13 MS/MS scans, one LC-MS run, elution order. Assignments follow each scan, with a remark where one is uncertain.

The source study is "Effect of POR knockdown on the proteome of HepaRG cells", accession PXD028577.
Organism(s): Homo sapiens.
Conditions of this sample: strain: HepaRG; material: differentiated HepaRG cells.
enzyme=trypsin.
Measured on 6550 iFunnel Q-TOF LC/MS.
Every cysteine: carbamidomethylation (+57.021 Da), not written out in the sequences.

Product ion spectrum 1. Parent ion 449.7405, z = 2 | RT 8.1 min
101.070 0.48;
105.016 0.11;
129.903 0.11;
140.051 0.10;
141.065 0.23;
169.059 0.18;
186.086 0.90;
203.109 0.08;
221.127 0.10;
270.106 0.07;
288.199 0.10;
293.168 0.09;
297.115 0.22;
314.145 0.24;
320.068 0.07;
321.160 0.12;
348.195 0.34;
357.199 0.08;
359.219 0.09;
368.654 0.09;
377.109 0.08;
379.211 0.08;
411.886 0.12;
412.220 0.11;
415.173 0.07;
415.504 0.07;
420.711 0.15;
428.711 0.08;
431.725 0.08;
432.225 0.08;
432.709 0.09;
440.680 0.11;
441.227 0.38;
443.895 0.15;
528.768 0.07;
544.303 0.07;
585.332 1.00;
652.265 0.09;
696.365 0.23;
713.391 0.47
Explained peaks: [(288.199, "y(2)"), (585.332, "y(5)"), (293.168, "y(5)++"), (713.391, "y(6)"), (357.199, "y(6)++"), (186.086, "b(2)"), (314.145, "b(3)"), (696.365, "y(6)-NH3"), (348.195, "y(6)-H2O++"), (412.220, "y(7)-H2O++"), (169.059, "b(2)-NH3"), (297.115, "b(3)-NH3"), (441.227, "p-NH3++"), (101.070, "immonium Q")]
Ranking: {"GQQPEAIR": "favoured, 75%"}

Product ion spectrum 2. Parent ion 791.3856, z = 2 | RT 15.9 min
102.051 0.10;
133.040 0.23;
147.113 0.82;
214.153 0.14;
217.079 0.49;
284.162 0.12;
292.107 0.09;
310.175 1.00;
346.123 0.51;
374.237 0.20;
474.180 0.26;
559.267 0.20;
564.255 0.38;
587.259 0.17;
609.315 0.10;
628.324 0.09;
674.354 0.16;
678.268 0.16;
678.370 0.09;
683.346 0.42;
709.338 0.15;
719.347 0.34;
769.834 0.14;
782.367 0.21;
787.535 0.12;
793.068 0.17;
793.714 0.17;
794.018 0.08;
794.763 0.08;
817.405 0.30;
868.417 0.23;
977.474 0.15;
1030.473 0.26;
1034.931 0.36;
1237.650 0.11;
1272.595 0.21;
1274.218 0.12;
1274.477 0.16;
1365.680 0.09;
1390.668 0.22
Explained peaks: [(147.113, "y(1)"), (310.175, "y(2)"), (609.315, "y(5)"), (1365.680, "y(11)"), (683.346, "y(11)++"), (217.079, "b(2)"), (346.123, "b(3)"), (474.180, "b(4)"), (587.259, "b(5)"), (1030.473, "b(9)"), (1272.595, "b(11)"), (977.474, "y(8)-H2O"), (674.354, "y(11)-H2O++"), (709.338, "b(12)-H2O++"), (559.267, "a(5)"), (782.367, "p-H2O++")]
Ranking: {"SEEQLKEEGIEYK": "secure, 99%"}
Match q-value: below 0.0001 | Order not fixed by the main ion series: S1-E2, K6-E8, I10-E11

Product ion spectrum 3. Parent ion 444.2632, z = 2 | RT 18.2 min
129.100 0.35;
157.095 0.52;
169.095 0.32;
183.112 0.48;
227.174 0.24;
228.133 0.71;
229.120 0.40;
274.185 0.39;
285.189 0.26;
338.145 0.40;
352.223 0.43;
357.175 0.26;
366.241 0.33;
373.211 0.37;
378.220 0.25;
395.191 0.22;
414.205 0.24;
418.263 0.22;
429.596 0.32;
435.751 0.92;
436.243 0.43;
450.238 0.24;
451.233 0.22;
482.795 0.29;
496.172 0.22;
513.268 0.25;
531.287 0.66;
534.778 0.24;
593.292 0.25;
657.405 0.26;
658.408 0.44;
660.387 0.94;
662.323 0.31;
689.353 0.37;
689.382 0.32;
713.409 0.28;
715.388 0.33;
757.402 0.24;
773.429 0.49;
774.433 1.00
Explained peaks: [(418.263, "y(4)"), (660.387, "y(6)"), (774.433, "y(7)"), (228.133, "b(2)"), (357.175, "b(3)"), (129.100, "y(1)-H2O"), (757.402, "y(7)-NH3"), (435.751, "p-NH3++")]
Ranking: {"INELTGIK": "secure, 99%"}
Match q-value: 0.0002 | Order not fixed by the main ion series: T5-K8

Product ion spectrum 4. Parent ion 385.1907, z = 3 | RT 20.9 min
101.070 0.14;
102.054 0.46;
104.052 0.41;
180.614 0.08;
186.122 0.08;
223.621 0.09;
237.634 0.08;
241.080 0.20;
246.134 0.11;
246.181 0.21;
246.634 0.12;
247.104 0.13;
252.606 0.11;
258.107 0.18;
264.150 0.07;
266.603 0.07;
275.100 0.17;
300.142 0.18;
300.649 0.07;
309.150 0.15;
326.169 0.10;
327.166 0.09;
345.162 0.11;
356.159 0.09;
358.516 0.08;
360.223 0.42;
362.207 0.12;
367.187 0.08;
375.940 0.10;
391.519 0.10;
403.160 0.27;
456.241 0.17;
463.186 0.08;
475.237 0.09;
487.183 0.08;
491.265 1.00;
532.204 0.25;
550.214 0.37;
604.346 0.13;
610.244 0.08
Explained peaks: [(246.181, "y(2)"), (360.223, "y(3)"), (180.614, "y(3)++"), (491.265, "y(4)"), (246.134, "y(4)++"), (604.346, "y(5)"), (550.214, "b(4)"), (275.100, "b(2)-H2O"), (403.160, "b(3)-H2O"), (532.204, "b(4)-H2O"), (102.054, "a(1)"), (258.107, "internal-QE"), (101.070, "immonium Q"), (104.052, "immonium M")]
Ranking: {"EYQELMNVK": "secure, 99%"}
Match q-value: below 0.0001 | Order not fixed by the main ion series: E1-E4, V8-K9

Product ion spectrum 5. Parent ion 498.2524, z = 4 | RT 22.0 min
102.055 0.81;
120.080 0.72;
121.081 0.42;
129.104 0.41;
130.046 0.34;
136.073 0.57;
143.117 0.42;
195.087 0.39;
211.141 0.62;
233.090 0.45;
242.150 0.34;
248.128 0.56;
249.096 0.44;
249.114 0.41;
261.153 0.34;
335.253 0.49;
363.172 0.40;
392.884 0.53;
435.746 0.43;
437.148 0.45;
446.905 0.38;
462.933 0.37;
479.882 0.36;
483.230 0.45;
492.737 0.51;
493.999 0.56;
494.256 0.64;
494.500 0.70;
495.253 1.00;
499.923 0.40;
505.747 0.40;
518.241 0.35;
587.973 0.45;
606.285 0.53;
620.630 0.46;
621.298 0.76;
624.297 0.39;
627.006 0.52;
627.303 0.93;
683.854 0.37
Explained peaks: [(261.153, "y(2)"), (495.253, "y(4)"), (248.128, "y(4)++"), (624.297, "y(5)"), (242.150, "b(2)"), (627.303, "b(10)++"), (683.854, "b(11)++"), (606.285, "y(5)-H2O"), (493.999, "p-NH3++++"), (102.055, "immonium E"), (120.080, "immonium F"), (136.073, "immonium Y")]
Ranking: {"LQFHNVKPECLEAYNK": "probable, 90%"}
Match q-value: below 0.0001 | Order not fixed by the main ion series: L1-Q2, F3-C10, A13-Y14, N15-K16

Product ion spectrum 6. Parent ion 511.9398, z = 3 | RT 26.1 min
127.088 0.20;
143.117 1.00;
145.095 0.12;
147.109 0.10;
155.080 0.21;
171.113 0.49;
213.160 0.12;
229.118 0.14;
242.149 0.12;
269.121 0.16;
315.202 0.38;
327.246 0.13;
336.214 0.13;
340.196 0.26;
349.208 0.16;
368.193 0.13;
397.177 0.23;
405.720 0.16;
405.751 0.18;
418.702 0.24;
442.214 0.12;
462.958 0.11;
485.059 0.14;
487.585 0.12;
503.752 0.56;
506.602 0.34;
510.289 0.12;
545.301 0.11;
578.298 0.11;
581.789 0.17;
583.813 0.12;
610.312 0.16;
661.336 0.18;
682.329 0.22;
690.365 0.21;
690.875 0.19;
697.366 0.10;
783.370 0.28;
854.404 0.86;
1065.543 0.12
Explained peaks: [(315.202, "y(3)"), (336.214, "y(6)++"), (510.289, "y(9)++"), (583.813, "y(10)++"), (690.365, "y(12)++"), (155.080, "b(2)"), (269.121, "b(3)"), (368.193, "b(4)"), (610.312, "b(11)++"), (682.329, "b(7)-H2O"), (127.088, "a(2)"), (340.196, "a(4)")]
Ranking: {"GPNVFQGYLKDPAK": "probable, 90%"}
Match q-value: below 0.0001 | Order not fixed by the main ion series: G1-P2, Q6-Y8, L9-D11, P12-K14

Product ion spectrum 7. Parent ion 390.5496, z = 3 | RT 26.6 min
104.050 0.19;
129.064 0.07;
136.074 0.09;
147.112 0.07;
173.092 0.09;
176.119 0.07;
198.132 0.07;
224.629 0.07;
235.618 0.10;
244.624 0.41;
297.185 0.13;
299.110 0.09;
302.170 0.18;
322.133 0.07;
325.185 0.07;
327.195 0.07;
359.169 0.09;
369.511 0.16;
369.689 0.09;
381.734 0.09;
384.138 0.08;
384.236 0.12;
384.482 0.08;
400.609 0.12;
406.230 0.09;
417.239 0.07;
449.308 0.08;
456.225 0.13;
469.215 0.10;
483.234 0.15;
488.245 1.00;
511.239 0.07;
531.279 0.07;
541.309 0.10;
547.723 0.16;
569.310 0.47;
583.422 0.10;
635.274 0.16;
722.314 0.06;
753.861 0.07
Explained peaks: [(488.245, "y(4)"), (244.624, "y(4)++"), (406.230, "y(7)++"), (359.169, "b(4)"), (456.225, "b(5)"), (569.310, "b(6)"), (235.618, "y(4)-H2O++"), (541.309, "a(6)"), (325.185, "internal-IGGP"), (104.050, "immonium M")]
Ranking: {"MIGGPILPSER": "probable, 85%"}
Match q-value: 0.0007 | Order not fixed by the main ion series: M1-G4, P8-R11

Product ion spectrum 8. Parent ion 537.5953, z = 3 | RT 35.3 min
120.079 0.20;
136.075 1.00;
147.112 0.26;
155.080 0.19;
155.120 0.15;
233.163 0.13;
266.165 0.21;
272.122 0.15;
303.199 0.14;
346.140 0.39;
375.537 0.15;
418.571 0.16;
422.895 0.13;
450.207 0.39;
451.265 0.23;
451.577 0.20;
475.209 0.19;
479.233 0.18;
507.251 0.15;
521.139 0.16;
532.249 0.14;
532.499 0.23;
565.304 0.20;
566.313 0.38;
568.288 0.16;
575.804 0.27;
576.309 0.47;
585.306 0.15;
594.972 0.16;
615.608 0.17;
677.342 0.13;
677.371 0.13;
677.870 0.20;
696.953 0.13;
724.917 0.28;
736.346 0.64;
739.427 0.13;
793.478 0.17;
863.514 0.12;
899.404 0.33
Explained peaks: [(147.112, "y(1)"), (576.309, "y(5)"), (736.346, "y(6)"), (899.404, "y(7)"), (450.207, "y(7)++"), (346.140, "b(3)"), (136.075, "immonium Y")]
Ranking: {"VMDVPGLYCSGWVK": "probable, 90%"}
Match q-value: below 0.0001 | Order not fixed by the main ion series: V1-D3, V4-L7, S10-V13

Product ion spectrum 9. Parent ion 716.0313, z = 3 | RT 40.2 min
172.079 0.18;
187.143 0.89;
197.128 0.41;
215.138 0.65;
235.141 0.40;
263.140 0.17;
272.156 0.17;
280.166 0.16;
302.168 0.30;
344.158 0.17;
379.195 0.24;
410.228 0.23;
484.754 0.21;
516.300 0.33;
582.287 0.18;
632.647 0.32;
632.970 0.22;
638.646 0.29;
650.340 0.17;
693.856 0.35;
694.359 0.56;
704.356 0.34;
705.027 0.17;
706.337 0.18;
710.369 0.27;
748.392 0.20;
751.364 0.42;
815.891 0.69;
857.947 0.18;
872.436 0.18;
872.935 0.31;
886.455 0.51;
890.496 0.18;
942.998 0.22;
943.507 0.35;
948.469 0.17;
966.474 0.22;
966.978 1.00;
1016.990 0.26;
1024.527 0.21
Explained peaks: [(748.392, "y(6)"), (693.856, "y(12)++"), (751.364, "y(13)++"), (815.891, "y(14)++"), (872.436, "y(15)++"), (966.474, "y(17)++"), (1016.990, "y(18)++"), (215.138, "b(2)"), (302.168, "b(3)"), (516.300, "b(5)"), (197.128, "b(2)-H2O"), (187.143, "a(2)"), (694.359, "y(12)++ M+1"), (872.935, "y(15)++ M+1")]
Ranking: {"ITSTIEDPSIFGHVEEMLK": "probable, 90%"}
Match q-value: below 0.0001 | Order not fixed by the main ion series: P8-H13, V14-K19

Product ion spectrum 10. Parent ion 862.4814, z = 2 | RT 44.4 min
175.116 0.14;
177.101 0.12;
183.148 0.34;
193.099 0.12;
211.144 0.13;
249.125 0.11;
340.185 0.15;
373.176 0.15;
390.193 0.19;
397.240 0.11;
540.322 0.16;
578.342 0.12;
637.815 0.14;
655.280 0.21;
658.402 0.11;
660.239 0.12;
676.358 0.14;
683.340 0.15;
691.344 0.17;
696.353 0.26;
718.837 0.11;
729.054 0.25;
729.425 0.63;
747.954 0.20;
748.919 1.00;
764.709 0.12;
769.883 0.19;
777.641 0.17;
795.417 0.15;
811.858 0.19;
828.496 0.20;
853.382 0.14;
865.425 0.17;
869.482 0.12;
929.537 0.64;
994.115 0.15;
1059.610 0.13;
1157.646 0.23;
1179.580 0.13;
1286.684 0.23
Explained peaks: [(175.116, "y(1)"), (729.425, "y(7)"), (828.496, "y(8)"), (929.537, "y(9)"), (1157.646, "y(11)"), (1286.684, "y(12)"), (748.919, "y(14)++"), (696.353, "b(7)"), (795.417, "b(8)"), (183.148, "internal-LP-CO"), (211.144, "internal-LP"), (340.185, "internal-PLE")]
Ranking: {"GGLPLEEVTVAEVLAAR": "secure, 99%"}
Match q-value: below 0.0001 | Order not fixed by the main ion series: G1-L3, P4-L5, A11-A16

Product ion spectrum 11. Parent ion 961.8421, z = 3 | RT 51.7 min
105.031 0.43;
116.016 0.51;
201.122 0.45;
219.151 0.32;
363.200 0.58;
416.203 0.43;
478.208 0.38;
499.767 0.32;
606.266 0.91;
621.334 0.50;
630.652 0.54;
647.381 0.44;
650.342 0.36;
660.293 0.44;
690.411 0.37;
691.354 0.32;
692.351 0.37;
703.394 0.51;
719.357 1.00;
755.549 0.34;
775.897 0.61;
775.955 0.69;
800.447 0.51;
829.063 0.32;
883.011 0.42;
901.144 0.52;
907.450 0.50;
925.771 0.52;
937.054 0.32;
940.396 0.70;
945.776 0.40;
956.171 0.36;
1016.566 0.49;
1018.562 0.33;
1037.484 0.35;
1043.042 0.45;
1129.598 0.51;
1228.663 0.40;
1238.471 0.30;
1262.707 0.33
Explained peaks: [(703.394, "y(7)"), (800.447, "y(8)"), (1129.598, "y(11)"), (1228.663, "y(12)"), (478.208, "b(4)"), (606.266, "b(5)"), (719.357, "b(6)"), (219.151, "a(2)"), (691.354, "a(6)"), (956.171, "p-NH3+++"), (650.342, "internal-PNPVLE")]
Ranking: {"FVCAQLPNPVLESISVIDTPGILSGEK": "probable, 90%"}
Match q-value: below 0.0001 | Order not fixed by the main ion series: F1-A4, P7-S15, I17-T19, G21-K27

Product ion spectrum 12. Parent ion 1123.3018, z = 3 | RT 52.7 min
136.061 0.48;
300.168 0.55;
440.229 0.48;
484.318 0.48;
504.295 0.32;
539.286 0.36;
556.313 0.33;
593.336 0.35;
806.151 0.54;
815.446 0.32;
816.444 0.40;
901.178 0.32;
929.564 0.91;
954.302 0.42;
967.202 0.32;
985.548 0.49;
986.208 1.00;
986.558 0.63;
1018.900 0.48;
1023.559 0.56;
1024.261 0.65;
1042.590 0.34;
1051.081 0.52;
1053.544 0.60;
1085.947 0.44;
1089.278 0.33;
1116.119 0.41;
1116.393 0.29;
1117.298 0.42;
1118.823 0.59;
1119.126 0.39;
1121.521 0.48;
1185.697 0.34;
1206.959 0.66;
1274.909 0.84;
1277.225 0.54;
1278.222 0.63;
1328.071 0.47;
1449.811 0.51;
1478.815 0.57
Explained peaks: [(1277.225, "y(24)++"), (1449.811, "y(27)++"), (300.168, "b(2)"), (815.446, "b(7)"), (1117.298, "p-H2O+++")]
Ranking: {"LWLGPTFPLLILCHPDIIRPITSASAAVAPK": "uncertain, 60%"}

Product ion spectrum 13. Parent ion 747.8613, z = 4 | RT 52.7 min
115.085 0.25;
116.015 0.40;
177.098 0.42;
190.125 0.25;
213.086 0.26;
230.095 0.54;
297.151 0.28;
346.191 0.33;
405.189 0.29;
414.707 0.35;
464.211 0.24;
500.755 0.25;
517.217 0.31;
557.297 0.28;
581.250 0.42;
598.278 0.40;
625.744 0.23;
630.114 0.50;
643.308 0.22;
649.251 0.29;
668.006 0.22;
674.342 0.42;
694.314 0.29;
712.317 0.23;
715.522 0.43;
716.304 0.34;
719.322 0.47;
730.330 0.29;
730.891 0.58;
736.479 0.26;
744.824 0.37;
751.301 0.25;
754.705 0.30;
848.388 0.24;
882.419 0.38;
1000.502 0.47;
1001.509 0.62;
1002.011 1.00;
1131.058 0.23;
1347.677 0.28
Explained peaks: [(719.322, "y(5)"), (1000.502, "y(8)"), (500.755, "y(8)++"), (557.297, "y(9)++"), (1347.677, "y(11)"), (674.342, "y(11)++"), (730.891, "y(12)++"), (1001.509, "y(17)++"), (668.006, "y(17)+++"), (517.217, "b(5)"), (730.330, "b(7)"), (598.278, "b(6)-H2O"), (712.317, "b(7)-H2O"), (1002.011, "y(17)++ M+1")]
Ranking: {"ATENTVNPCPDDTLISFLPLAHMFER": "probable, 90%"}
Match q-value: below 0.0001 | Order not fixed by the main ion series: A1-T5, V6-N7, P8-C9, P10-L14, S16-F17, P19-A21, H22-R26